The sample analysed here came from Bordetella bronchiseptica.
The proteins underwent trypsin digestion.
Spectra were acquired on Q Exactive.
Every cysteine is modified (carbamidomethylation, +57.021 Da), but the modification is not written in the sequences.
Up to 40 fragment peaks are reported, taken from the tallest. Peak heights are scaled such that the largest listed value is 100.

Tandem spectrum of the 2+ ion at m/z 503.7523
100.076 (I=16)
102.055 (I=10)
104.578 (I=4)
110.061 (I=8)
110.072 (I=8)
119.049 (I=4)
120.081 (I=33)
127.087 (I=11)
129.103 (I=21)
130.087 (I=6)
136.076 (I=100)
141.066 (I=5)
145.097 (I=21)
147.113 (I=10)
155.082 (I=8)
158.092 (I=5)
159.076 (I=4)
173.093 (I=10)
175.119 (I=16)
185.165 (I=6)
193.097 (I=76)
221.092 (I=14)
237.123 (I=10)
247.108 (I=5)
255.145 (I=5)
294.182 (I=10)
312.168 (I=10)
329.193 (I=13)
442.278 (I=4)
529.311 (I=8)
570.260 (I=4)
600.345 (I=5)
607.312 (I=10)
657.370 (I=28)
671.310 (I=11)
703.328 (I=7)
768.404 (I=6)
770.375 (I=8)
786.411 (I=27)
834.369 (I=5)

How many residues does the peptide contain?
10 residues long.

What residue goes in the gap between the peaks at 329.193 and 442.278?
Measured gap 113.085 versus residue mass 113.084: a match to leucine or isoleucine (L/I).

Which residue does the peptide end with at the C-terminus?
Arginine, symbol R.

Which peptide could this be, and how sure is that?
GYEGASLGPR
ID confidence: near certain, 99%

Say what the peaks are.
102.06 imm. E | 127.09 int GP-CO | 136.08 imm. Y | 141.07 int AS-H2O | 155.08 int GP | 158.09 y(1)-NH3 | 159.08 int AS | 175.12 y(1) | 193.10 a(2) | 221.09 b(2) | 255.15 y(2)-NH3 | 312.17 y(3)-NH3 | 329.19 y(3) | 442.28 y(4) | 529.31 y(5) | 600.35 y(6) | 657.37 y(7) | 768.40 y(8)-H2O | 786.41 y(8)

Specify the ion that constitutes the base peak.
Ion imm. Y is the peak at m/z 136.076: the immonium ion of tyrosine.

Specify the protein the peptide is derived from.
Outer membrane protein assembly factor BamA (bamA, A0ABR4RKG8), residues 653 to 662.

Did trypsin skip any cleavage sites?
The peptide contains none.